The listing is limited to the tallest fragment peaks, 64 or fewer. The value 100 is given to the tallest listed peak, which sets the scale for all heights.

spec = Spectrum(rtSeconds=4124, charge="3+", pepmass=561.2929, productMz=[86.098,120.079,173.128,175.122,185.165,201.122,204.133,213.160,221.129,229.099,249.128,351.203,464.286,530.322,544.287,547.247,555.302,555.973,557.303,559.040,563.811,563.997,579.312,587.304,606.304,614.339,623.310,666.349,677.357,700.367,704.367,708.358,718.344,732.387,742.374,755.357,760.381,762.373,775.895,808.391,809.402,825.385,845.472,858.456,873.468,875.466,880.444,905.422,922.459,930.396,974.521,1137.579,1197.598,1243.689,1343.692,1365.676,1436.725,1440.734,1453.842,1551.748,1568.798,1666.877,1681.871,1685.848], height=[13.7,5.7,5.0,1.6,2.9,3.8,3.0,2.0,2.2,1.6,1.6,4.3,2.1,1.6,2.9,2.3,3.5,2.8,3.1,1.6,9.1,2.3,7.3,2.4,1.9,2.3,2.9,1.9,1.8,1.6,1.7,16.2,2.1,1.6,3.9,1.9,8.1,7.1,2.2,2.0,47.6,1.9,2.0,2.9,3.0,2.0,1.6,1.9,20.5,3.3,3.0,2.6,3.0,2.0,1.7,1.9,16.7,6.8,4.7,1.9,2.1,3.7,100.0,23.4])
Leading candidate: LQDKSSTLTEDIFGK (prob. 99%)
Mods: none
Error: -0.1 ppm
Intensity explained: 59%
Source protein: Acetyl-coenzyme A carboxylase carboxyl transferase subunit alpha (accA, C3K6H2)
Observed mass: 1680.857 Da
Order not fixed by the main ion series: D3-K4, S5-T7, G14-K15
Fragment annotation: [(86.098, "immonium L/I"), (120.079, "immonium F"), (204.133, "y2"), (351.203, "y3"), (464.286, "y4"), (579.312, "y5"), (666.349, "b12²⁺"), (708.358, "y6"), (732.387, "a7"), (742.374, "b7-H2O"), (760.381, "b7"), (775.895, "y14-H2O²⁺"), (809.402, "y7"), (845.472, "a8"), (873.468, "b8"), (974.521, "b9"), (1197.598, "y11"), (1440.734, "y13"), (1551.748, "y14-NH3"), (1568.798, "y14"), (1681.871, "precursor")]

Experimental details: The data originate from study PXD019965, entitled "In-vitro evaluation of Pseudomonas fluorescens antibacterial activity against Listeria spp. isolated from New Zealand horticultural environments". The material is from Pseudomonas fluorescens. The sample: material: cells; medium: BHI broth; time: 24 h growth; extract: whole-cell lysate, tryptic digest. The peptides come from proteins digested with trypsin. The measurements were made on TripleTOF 6600.